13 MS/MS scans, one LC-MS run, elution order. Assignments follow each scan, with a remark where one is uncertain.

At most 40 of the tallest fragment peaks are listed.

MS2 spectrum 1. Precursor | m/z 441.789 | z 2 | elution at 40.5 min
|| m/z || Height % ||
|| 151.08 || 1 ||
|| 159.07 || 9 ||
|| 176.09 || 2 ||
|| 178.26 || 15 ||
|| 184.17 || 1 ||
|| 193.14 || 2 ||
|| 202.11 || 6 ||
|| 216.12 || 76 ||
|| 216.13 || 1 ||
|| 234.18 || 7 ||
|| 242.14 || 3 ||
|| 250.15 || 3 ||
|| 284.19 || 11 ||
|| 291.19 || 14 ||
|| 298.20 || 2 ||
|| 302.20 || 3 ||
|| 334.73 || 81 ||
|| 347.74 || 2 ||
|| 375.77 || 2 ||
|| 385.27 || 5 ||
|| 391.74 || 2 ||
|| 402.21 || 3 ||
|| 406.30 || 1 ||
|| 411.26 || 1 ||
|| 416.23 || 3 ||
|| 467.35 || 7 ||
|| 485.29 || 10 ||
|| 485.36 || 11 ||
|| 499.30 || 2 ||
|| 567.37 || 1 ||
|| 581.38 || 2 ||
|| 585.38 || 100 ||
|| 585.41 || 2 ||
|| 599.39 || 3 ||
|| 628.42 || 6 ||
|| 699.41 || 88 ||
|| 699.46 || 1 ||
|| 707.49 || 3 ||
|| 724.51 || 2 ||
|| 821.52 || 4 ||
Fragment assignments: no ion series assigned
Candidate peptides: not identified

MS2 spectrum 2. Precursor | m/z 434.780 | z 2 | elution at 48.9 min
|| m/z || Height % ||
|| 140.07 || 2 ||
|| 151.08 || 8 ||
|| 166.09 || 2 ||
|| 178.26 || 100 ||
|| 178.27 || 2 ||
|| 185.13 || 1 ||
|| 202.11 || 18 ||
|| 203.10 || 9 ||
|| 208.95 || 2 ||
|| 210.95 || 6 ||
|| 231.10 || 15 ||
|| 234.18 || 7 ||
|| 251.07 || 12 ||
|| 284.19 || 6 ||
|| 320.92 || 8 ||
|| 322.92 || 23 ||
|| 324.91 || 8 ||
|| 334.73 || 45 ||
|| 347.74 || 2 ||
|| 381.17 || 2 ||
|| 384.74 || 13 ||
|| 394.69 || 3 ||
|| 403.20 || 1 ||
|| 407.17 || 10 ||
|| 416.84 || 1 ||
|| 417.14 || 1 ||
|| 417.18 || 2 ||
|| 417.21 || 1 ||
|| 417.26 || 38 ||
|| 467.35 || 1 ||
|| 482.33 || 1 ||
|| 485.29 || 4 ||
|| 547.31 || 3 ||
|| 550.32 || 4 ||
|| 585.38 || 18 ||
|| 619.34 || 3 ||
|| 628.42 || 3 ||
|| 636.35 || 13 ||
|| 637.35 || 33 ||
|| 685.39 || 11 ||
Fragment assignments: no ion series assigned
Candidate peptides: no peptide assigned

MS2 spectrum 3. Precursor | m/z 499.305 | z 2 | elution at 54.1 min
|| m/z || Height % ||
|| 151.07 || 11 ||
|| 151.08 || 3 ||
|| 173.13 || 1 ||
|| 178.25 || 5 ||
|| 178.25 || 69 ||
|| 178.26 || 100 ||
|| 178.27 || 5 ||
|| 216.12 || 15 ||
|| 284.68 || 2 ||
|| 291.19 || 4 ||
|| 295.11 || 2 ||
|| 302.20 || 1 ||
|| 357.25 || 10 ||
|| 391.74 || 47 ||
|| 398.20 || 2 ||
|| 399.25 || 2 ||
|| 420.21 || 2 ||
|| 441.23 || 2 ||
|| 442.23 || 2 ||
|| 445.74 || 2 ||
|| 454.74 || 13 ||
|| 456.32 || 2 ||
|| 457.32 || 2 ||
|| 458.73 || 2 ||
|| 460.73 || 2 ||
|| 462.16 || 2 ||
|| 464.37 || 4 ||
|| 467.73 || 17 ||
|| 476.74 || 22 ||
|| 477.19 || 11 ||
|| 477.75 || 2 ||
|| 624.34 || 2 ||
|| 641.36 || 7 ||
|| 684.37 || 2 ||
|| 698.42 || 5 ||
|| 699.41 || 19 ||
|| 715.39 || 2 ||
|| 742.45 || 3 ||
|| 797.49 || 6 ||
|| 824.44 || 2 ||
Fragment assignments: 357.25 = y3 +PKI; 456.32 = y4 +V; 698.42 = y6 +NQ; 797.49 = y7 +V; 399.25 = y7²⁺; 641.36 = b6; 624.34 = b6-NH3; 173.13 = a2
Candidate peptides:
1) SLVNQVPKI [70%]

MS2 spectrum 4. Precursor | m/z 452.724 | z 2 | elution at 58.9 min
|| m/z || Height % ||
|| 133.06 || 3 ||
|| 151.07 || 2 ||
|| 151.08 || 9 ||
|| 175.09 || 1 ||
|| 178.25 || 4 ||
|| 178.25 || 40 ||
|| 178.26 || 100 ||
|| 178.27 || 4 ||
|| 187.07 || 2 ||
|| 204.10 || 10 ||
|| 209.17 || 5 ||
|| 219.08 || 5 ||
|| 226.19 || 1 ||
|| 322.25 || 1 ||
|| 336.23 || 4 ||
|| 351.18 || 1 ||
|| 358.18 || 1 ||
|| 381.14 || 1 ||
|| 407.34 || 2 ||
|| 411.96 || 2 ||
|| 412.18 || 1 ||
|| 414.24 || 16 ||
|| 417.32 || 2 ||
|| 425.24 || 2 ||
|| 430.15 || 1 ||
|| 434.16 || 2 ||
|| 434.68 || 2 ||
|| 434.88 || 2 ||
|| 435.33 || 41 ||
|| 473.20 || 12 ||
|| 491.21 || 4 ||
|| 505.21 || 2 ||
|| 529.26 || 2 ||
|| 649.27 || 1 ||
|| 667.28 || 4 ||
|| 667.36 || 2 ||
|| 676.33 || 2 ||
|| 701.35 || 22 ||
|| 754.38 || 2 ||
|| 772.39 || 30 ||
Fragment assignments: 133.06 = y1 +N; 204.10 = y2 +A; 414.24 = y4 +PI; 529.26 = y5 +D; 676.33 = y6 +F; 491.21 = b4; 701.35 = b6 +PI; 772.39 = b7 +A; 187.07 = y2-NH3; 358.18 = b3-H2O; 473.20 = b4-H2O; 754.38 = b7-H2O
Candidate peptides:
1) EVFDPIAN [85%]
2) DFIDPLAN [5%]
The fragments do not clearly separate these candidates.
Mods: none | Calculated monoisotopic mass: 903.4338 Da | Share of listed intensity explained: 30%

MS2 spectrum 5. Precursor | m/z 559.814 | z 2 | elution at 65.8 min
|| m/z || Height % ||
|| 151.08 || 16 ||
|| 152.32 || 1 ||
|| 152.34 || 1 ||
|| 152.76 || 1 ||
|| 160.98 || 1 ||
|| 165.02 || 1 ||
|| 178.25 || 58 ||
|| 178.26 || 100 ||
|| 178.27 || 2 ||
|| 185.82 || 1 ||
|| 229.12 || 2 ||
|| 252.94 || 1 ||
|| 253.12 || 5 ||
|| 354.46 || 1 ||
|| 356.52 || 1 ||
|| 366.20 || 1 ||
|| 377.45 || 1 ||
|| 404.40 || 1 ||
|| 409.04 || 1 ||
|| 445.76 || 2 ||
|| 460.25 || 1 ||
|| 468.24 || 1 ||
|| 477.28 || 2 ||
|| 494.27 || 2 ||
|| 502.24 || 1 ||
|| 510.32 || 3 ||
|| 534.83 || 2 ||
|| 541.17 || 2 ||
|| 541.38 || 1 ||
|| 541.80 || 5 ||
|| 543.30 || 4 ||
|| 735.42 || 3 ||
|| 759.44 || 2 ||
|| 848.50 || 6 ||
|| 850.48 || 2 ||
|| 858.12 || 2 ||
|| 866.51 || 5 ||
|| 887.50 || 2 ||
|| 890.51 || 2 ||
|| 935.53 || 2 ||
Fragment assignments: 253.12 = y2 +SF; 366.20 = y3 +L; 890.51 = y8; 445.76 = y8²⁺; 229.12 = b2 +EV; 866.51 = b8; 477.28 = b9²⁺ +S; 735.42 = b7-H2O; 848.50 = b8-H2O; 935.53 = b9-H2O
Candidate peptides:
1) EVPRASLLSF [80%]

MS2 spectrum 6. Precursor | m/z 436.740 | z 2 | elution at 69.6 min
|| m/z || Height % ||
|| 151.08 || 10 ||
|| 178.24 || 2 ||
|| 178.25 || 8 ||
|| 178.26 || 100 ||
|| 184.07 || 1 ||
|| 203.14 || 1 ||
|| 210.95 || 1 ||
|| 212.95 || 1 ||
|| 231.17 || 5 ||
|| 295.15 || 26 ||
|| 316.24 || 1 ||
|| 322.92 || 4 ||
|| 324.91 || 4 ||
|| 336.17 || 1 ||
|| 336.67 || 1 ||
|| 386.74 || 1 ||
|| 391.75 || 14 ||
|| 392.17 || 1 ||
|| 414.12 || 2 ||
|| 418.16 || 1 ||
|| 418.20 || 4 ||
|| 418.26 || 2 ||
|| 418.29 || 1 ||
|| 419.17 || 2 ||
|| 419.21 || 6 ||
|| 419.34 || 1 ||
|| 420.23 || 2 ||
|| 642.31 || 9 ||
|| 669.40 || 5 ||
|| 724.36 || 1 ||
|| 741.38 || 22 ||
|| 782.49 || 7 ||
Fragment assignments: no ion series assigned
Candidate peptides: unidentified

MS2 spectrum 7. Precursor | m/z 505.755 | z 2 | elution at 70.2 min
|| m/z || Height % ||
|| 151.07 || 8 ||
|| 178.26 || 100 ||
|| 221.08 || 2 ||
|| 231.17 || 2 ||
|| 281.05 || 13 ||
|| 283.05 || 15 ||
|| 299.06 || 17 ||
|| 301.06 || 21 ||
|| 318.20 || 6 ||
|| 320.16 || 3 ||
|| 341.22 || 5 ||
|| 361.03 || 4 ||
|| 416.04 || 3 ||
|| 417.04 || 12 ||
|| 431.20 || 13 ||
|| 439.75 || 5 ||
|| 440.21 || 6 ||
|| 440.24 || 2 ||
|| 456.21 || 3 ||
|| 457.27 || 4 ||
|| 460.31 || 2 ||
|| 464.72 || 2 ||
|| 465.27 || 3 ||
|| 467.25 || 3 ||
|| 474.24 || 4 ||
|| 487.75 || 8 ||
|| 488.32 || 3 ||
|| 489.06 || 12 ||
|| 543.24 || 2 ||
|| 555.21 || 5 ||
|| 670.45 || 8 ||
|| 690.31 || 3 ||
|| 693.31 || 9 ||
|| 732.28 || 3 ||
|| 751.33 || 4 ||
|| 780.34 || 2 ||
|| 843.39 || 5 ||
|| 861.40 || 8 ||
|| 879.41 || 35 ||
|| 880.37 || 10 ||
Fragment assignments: 231.17 = y2 +VI; 318.20 = y3 +S; 465.27 = y4 +F; 693.31 = b6; 780.34 = b7 +S; 879.41 = b8 +V; 861.40 = b8-H2O
Candidate peptides:
1) EVTDTFSVI [85%]
Mods: none | Calculated monoisotopic mass: 1009.4968 Da | Share of listed intensity explained: 17%

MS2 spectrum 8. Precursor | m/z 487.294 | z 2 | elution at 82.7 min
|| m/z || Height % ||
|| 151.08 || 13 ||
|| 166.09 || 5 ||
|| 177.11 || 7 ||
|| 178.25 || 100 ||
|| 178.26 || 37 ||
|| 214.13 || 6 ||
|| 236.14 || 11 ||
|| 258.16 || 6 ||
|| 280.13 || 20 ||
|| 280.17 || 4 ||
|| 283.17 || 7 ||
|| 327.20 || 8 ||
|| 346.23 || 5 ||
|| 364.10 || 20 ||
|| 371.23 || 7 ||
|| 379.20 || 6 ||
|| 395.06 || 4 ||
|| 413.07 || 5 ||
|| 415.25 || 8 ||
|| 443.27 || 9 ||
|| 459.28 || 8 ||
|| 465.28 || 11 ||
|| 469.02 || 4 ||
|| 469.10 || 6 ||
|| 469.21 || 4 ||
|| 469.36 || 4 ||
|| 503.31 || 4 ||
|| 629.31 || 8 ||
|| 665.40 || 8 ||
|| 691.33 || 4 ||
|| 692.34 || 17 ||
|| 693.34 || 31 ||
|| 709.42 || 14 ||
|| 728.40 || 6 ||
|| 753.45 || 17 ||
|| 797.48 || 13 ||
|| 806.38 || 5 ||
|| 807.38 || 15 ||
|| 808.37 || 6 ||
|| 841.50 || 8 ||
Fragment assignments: no ion series assigned
Candidate peptides: no reliable match

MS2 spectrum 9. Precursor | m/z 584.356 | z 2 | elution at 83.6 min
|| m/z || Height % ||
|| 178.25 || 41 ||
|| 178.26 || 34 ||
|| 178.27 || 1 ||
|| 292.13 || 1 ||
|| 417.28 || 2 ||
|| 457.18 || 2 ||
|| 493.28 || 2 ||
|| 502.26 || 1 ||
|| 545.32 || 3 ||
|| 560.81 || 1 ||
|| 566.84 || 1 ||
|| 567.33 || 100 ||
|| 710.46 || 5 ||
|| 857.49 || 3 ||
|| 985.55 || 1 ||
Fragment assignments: no ion series assigned
Candidate peptides: none found

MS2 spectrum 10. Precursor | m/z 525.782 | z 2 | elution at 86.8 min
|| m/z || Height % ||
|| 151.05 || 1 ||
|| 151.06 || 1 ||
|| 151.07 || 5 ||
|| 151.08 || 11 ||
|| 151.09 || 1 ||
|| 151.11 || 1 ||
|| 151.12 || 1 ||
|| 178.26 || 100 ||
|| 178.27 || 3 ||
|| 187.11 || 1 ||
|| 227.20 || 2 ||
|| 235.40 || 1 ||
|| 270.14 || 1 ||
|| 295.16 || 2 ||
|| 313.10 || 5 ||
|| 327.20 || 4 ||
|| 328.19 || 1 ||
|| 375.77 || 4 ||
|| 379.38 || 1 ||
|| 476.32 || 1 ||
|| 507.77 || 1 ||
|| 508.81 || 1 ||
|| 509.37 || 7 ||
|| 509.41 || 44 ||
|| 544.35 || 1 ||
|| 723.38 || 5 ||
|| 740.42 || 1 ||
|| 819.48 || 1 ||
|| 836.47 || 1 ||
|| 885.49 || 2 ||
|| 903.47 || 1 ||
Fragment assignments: no ion series assigned
Candidate peptides: no confident match

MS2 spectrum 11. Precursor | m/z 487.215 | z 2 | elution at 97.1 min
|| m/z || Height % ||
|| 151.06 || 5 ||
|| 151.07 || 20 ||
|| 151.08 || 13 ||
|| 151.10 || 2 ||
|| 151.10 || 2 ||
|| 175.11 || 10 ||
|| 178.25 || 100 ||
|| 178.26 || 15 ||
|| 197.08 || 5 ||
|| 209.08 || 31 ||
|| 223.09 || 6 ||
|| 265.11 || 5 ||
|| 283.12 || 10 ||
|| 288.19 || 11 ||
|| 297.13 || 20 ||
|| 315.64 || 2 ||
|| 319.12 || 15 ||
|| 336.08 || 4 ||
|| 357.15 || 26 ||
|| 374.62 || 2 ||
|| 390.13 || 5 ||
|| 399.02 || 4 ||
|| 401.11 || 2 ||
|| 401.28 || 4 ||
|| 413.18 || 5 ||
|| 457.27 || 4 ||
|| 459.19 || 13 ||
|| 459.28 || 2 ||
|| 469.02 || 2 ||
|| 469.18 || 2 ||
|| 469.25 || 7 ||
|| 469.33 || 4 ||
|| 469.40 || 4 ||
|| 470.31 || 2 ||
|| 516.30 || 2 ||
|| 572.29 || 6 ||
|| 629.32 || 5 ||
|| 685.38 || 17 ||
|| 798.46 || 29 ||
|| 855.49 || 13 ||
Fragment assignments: no ion series assigned
Candidate peptides: unassigned
Several fragments fit a peptide of similar m/z: TLIEDILGV, charge 2, m/z 486.78; its peaks: 175.11 = y2; 288.19 = y3; 401.28 = y4; 457.27 = b4; 516.30 = y5; 572.29 = b5; 685.38 = b6; 798.46 = b7; 855.49 = b8

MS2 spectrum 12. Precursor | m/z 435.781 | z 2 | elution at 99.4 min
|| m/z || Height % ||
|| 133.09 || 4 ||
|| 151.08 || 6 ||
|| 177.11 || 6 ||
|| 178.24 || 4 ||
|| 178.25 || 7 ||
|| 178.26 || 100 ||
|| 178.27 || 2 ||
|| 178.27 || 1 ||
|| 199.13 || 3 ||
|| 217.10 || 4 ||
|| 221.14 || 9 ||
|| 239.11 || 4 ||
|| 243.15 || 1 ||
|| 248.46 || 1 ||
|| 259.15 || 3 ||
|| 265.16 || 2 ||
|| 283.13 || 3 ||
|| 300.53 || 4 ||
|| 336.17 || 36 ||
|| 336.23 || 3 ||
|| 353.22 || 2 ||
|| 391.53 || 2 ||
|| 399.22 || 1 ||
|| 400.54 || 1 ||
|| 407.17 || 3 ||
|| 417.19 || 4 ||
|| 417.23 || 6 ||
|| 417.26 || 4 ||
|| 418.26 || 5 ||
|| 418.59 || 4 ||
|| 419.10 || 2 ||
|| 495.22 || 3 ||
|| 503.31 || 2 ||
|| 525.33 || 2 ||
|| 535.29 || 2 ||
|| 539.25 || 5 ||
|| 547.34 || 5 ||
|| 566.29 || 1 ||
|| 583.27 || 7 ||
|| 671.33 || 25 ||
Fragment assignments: no ion series assigned
Candidate peptides: no confident match

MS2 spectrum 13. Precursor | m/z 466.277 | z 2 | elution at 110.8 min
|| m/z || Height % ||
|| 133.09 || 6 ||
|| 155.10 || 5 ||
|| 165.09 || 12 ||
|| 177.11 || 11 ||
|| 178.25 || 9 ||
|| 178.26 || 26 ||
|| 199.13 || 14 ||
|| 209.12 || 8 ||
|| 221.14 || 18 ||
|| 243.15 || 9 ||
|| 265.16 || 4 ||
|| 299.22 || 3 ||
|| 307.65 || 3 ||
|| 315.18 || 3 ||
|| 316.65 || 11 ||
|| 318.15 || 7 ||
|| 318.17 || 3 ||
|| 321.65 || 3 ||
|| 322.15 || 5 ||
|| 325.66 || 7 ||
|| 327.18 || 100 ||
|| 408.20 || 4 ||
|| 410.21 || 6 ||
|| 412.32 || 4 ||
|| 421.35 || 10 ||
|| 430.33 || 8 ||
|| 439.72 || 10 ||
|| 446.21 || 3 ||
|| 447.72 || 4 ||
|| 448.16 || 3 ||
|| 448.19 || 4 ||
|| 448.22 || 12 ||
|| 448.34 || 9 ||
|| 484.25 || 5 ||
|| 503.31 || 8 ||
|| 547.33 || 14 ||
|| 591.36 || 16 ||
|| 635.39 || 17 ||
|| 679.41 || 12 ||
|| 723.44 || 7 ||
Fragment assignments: no ion series assigned
Candidate peptides: not identified

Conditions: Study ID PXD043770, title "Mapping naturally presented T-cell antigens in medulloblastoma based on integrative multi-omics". Taxonomy: Homo sapiens. Recorded for this sample: material: brain tumor tissue; clinical group: medulloblastoma; extract: HLA class I immunoprecipitation (W6/32). Keep in mind that nobody digested this sample with a protease before measuring it. Instrument: Orbitrap Fusion Lumos; fragmentation: CID.